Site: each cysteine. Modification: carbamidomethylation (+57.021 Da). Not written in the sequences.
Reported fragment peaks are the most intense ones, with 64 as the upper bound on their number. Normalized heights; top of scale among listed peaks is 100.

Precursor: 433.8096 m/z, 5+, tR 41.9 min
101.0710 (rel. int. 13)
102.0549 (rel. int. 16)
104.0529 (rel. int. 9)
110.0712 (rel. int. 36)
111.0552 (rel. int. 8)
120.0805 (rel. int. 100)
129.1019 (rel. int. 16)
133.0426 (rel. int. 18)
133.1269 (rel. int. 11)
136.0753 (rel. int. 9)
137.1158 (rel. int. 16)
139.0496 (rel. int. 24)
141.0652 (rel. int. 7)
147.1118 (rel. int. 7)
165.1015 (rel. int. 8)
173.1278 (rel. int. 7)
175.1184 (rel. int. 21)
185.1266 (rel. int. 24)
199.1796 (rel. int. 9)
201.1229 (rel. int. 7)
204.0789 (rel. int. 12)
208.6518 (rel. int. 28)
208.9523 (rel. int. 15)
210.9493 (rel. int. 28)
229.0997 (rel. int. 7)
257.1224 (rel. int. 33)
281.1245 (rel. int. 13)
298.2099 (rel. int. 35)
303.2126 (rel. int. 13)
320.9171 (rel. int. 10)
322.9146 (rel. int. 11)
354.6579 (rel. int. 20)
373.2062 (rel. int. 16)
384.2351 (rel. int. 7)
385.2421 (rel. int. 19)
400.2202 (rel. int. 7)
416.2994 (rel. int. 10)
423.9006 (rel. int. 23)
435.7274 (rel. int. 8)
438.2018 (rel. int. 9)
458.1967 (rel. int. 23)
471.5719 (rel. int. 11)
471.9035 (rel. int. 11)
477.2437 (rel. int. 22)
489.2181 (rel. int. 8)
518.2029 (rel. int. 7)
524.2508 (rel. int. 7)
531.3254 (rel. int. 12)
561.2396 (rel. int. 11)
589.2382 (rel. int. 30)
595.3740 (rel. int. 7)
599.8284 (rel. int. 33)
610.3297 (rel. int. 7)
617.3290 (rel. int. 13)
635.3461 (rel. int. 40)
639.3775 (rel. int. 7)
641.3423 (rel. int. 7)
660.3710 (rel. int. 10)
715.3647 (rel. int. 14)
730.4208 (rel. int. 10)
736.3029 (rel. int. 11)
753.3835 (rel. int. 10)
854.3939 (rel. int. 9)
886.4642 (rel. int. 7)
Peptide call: ADRDMFCAGRVPEEDLKR (prob. 99%)
Chemical formula: C89H145N29O30S2 | Calculated mass: 2164.0154 Da | Share of listed intensity explained: 46% | Cleavages seen: 11 of 17 | Protein: T-complex protein 1 subunit eta (CCT7, Q99832) | Location: 304-321 | Organism: Homo sapiens | Precursor neutral mass: 2164.012 Da
Fragment annotation:
101.0710 (rel. int. 13) [?]
102.0549 (rel. int. 16) [immonium E]
104.0529 (rel. int. 9) [immonium M]
110.0712 (rel. int. 36) [?]
111.0552 (rel. int. 8) [?]
120.0805 (rel. int. 100) [immonium F]
129.1019 (rel. int. 16) [?]
133.0426 (rel. int. 18) [immonium C(cam)]
133.1269 (rel. int. 11) [?]
136.0753 (rel. int. 9) [?]
137.1158 (rel. int. 16) [?]
139.0496 (rel. int. 24) [?]
141.0652 (rel. int. 7) [?]
147.1118 (rel. int. 7) [?]
165.1015 (rel. int. 8) [?]
173.1278 (rel. int. 7) [?]
175.1184 (rel. int. 21) [y1]
185.1266 (rel. int. 24) [?]
199.1796 (rel. int. 9) [?]
201.1229 (rel. int. 7) [?]
204.0789 (rel. int. 12) [?]
208.6518 (rel. int. 28) [y3²⁺]
208.9523 (rel. int. 15) [?]
210.9493 (rel. int. 28) [?]
229.0997 (rel. int. 7) [?]
257.1224 (rel. int. 33) [?]
281.1245 (rel. int. 13) [?]
298.2099 (rel. int. 35) [?]
303.2126 (rel. int. 13) [y2]
320.9171 (rel. int. 10) [?]
322.9146 (rel. int. 11) [?]
354.6579 (rel. int. 20) [?]
373.2062 (rel. int. 16) [?]
384.2351 (rel. int. 7) [internal AGRV]
385.2421 (rel. int. 19) [?]
400.2202 (rel. int. 7) [y10³⁺]
416.2994 (rel. int. 10) [y3]
423.9006 (rel. int. 23) [y11³⁺]
435.7274 (rel. int. 8) [?]
438.2018 (rel. int. 9) [?]
458.1967 (rel. int. 23) [b4]
471.5719 (rel. int. 11) [?]
471.9035 (rel. int. 11) [?]
477.2437 (rel. int. 22) [y12³⁺]
489.2181 (rel. int. 8) [?]
518.2029 (rel. int. 7) [internal DRDM]
524.2508 (rel. int. 7) [?]
531.3254 (rel. int. 12) [y4]
561.2396 (rel. int. 11) [a5]
589.2382 (rel. int. 30) [b5]
595.3740 (rel. int. 7) [?]
599.8284 (rel. int. 33) [y10²⁺]
610.3297 (rel. int. 7) [?]
617.3290 (rel. int. 13) [?]
635.3461 (rel. int. 40) [y11²⁺]
639.3775 (rel. int. 7) [?]
641.3423 (rel. int. 7) [?]
660.3710 (rel. int. 10) [y5]
715.3647 (rel. int. 14) [y12²⁺]
730.4208 (rel. int. 10) [?]
736.3029 (rel. int. 11) [b6]
753.3835 (rel. int. 10) [?]
854.3939 (rel. int. 9) [?]
886.4642 (rel. int. 7) [y7]

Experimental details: The sample under study is from Homo sapiens. Experimental condition: extract: whole proteome; method: triplex SILAC (light/medium/heavy), basic reversed-phase fractionation, Q Exactive; silac mix: light lenalidomide 1 uM, medium lenalidomide 10 uM, heavy DMSO; fraction: 18. Fragmentation mode: HCD.